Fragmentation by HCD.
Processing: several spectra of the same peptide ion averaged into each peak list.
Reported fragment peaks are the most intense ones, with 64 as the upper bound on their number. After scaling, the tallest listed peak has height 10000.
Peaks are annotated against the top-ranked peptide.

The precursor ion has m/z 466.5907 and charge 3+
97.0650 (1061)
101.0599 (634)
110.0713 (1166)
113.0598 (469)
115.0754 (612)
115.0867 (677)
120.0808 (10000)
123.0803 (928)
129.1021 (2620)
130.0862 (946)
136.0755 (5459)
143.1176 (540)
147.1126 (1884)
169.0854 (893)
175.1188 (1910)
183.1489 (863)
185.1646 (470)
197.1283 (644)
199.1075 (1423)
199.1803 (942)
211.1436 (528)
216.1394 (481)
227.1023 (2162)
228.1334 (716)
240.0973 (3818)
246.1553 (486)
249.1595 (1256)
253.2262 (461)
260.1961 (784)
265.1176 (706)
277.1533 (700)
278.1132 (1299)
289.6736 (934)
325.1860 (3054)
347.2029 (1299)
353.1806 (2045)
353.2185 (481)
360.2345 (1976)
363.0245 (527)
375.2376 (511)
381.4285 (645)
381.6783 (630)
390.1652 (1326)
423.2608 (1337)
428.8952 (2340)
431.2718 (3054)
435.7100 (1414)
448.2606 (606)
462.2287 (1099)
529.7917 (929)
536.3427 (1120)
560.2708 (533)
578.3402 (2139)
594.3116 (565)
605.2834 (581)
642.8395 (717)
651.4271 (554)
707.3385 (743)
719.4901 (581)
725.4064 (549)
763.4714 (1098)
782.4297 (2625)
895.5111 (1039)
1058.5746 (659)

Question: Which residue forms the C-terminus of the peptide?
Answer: It is arginine (R).

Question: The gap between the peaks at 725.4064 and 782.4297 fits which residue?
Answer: The two peaks differ by 57.0233; this matches glycine (G), residue mass 57.0215.

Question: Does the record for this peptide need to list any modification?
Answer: No reportable modification.

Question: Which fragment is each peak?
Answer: 120.0808 Imm-F, 136.0755 Imm-Y, 175.1188 y1, 183.1489 a2, 199.1075 internal PE-CO, 211.1436 b2, 216.1394 y4++, 227.1023 internal PE, 249.1595 internal YL-CO, 277.1533 internal YL, 289.6736 y5++, 360.2345 y3, 390.1652 internal PEY, 428.8952 y11+++, 431.2718 y4, 448.2606 y8++, 529.7917 y9++, 560.2708 internal PEYLG, 578.3402 y5, 594.3116 y10++, 642.8395 y11++, 707.3385 internal PEYLGF, 725.4064 y6, 782.4297 y7, 895.5111 y8, 1058.5746 y9

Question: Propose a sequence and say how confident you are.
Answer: {"LPEYLGFFAGKR": "high"}